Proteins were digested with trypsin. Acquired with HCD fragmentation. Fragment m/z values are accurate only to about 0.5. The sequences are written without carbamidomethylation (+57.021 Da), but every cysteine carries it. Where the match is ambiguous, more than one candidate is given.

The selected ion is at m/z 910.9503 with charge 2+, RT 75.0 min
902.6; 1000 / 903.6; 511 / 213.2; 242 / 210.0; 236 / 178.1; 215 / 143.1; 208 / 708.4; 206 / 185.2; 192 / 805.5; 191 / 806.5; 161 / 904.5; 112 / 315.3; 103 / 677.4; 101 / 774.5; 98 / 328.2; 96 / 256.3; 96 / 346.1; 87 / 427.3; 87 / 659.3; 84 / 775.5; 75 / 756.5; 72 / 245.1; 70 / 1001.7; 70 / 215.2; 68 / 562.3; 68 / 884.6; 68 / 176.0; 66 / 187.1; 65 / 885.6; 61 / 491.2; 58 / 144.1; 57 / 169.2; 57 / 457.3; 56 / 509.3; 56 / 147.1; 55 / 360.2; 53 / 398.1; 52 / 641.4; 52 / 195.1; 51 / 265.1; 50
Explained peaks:
y1	147.1
a2	185.2
b2-H2O	195.1
b2	213.2
y2-NH3	245.1
y3-NH3	360.2
b4	427.3
y6	708.4
y7	805.5
y8-H2O	884.6
y8	902.6
y8+i	903.6
y9	1001.7
Top hit: LVVDETYVPPPFSDDK
Match probability: 0.90
Mods: none; Elemental formula: C84H125N17O28; Precursor error: -1.1 ppm; Explained intensity: 53%; Backbone bonds with an ion: 7 of 15; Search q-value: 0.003; Order taken from the database: L1-V2, V3-D4, E5-Y7, P11-D15